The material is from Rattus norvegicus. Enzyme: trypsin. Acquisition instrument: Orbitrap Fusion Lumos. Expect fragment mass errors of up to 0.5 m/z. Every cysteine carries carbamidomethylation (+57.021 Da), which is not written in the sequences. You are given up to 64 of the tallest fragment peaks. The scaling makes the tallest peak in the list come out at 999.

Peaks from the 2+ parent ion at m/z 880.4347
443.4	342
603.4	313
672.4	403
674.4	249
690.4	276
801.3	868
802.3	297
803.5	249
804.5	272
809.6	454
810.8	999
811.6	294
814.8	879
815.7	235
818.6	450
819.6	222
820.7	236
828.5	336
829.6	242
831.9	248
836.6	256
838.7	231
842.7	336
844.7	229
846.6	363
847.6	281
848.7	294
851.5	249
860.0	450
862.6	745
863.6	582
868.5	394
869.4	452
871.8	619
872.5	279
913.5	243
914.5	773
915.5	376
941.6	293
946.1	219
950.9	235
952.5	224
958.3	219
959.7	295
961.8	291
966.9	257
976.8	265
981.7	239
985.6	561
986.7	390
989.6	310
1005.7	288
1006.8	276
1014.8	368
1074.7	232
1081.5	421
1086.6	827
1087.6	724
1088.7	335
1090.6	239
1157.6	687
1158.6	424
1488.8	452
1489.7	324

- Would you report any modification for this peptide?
  Modifications to report: none.

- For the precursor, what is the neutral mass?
  1758.855 Da = 2 × (m/z − 1.00728).

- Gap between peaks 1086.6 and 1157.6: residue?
  Gap: 71.0 | Match: alanine (A) | Residue mass: 71.0

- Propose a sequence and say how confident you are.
  - IGDFGLATALENDGNPR [secure, 99%]

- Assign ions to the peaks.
  y4 = 443.4; b6 = 603.4; y6 = 672.4; b7 = 674.4; y7 = 801.3; y7+i = 802.3; b9-H2O = 828.5; b9 = 846.6; prec-H2O^2 = 871.8; y8 = 914.5; y8+i = 915.5; b10-H2O = 941.6; b10 = 959.7; y9 = 985.6; y9+i = 986.7; y10 = 1086.6; y10+i = 1087.6; y11 = 1157.6; y11+i = 1158.6; b15 = 1488.8; b15+i = 1489.7